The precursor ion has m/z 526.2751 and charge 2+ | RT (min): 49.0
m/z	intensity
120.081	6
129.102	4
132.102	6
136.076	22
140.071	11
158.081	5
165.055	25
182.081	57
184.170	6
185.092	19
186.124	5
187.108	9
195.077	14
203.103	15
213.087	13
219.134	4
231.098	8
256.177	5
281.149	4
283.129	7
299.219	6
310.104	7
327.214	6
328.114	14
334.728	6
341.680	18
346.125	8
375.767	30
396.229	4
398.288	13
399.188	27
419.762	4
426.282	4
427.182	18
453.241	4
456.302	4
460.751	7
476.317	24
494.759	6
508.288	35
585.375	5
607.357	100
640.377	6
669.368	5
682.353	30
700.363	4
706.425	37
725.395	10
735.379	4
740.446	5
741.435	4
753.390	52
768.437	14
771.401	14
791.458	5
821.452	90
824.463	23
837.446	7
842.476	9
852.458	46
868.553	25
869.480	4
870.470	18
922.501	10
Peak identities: 182.081 is y1 +Y; 281.149 is y2 +V; 508.288 is y4 +RA; 607.357 is y5 +V; 706.425 is y6 +V; 821.452 is y7 +D; 922.501 is y8 +T; 231.098 is b2 +ET; 346.125 is b3 +D; 700.363 is b6 +VVR; 771.401 is b7 +A; 870.470 is b8 +V; 453.241 is y8-NH3^2+; 213.087 is b2-H2O; 328.114 is b3-H2O; 427.182 is b4-H2O; 682.353 is b6-H2O; 341.680 is b6-H2O^2+; 753.390 is b7-H2O; 852.458 is b8-H2O; 203.103 is a2; 842.476 is a8; 256.177 is VR internal; 327.214 is VRA internal; 426.282 is VVRA internal; 136.076 is imm(Y)
Interpretation: ETDVVRAVY
Estimated probability: 0.99
Next best: nothing close
Protein match: Transcription elongation factor A N-terminal and central domain-containing protein (TCEANC, Q8N8B7) | Protein positions: 45-53 | Taxon: Homo sapiens | Neutral mass: 1050.536 Da

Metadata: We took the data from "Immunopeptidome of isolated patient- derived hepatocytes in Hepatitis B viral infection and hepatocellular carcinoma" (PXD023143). This sample is of Homo sapiens origin. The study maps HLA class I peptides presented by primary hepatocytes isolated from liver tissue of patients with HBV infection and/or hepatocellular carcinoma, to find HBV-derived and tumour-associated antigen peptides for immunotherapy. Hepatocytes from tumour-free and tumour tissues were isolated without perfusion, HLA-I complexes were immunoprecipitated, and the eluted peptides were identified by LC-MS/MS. Conditions of this sample: extract: HLA-I bound peptides (immunoprecipitation). Prep note: protease digestion skipped. The mass spectrometer used was Orbitrap Fusion Lumos, with HCD as the fragmentation method.